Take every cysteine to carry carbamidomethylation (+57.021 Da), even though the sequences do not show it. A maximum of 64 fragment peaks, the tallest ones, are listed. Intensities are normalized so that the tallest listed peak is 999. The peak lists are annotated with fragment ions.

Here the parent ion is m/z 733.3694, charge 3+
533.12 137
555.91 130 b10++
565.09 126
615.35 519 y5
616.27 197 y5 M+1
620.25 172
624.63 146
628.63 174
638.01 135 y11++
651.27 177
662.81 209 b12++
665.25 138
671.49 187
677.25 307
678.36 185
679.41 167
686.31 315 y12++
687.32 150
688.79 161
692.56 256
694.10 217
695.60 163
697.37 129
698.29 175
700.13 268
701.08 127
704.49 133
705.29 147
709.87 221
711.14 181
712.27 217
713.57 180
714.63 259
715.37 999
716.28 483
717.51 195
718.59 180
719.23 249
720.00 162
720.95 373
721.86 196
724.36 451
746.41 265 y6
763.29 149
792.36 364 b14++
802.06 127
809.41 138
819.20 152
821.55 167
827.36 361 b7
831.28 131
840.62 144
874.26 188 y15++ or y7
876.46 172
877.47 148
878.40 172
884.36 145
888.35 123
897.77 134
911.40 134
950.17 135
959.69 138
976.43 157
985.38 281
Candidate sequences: {"VQHSFEVPGELTQMPTIER": "90%"}
Formula: C96H152N26O31S
Mass error: +1.2 ppm
Bonds covered: 6 of 18
Protein match: Caspase-12 (Casp12, O08736)
Measured neutral mass: 2197.086 Da
Order not shown by the fragments: V1-V7, G9-E10, L11-T12, P15-R19

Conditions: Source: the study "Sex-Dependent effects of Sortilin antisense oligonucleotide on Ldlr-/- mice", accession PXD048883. Organism(s): Mus musculus. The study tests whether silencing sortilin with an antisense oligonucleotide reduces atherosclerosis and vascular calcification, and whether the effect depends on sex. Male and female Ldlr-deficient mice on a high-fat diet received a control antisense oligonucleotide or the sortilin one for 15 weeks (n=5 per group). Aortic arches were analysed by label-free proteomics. Aortic arches bead-homogenized, digested with the iST kit (30 µg protein); label-free nanoLC-MS/MS on C18 (90 min gradient) with an Orbitrap Fusion Lumos, top-speed CID and ion-trap MS/MS. Digestion: trypsin. The measurements used Orbitrap Fusion Lumos as the mass spectrometer and CID for fragmentation. The fragment scans are low resolution (about ±0.5 m/z).